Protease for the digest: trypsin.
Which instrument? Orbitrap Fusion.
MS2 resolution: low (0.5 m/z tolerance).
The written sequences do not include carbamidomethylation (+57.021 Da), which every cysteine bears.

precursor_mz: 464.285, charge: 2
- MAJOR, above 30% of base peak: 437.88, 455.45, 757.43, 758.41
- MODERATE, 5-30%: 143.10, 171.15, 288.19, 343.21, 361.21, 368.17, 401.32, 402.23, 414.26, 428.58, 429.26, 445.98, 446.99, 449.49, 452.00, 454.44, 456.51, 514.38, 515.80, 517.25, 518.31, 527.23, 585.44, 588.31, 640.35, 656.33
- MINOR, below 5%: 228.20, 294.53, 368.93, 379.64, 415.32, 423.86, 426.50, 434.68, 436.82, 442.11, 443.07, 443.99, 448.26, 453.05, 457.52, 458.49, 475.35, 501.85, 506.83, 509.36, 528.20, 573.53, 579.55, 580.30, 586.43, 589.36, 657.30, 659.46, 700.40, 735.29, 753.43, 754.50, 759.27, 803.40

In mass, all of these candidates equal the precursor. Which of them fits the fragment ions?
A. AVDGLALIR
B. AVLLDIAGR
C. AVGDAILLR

C, AVGDAILLR. For the b and y ions, the match counts are 12 for A, 5 for B and 15 for C.

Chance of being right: 0.99
Fragment ions: 288.19 [y2], 401.32 [y3], 514.38 [y4], 585.44 [y5], 700.40 [y6], 757.43 [y7], 171.15 [b2], 228.20 [b3], 343.21 [b4], 414.26 [b5], 527.23 [b6], 640.35 [b7], 753.43 [b8], 509.36 [b6-H2O], 143.10 [a2], 455.45 [parent-H2O^2], 528.20 [b6+i], 586.43 [y5+i], 754.50 [b8+i], 758.41 [y7+i]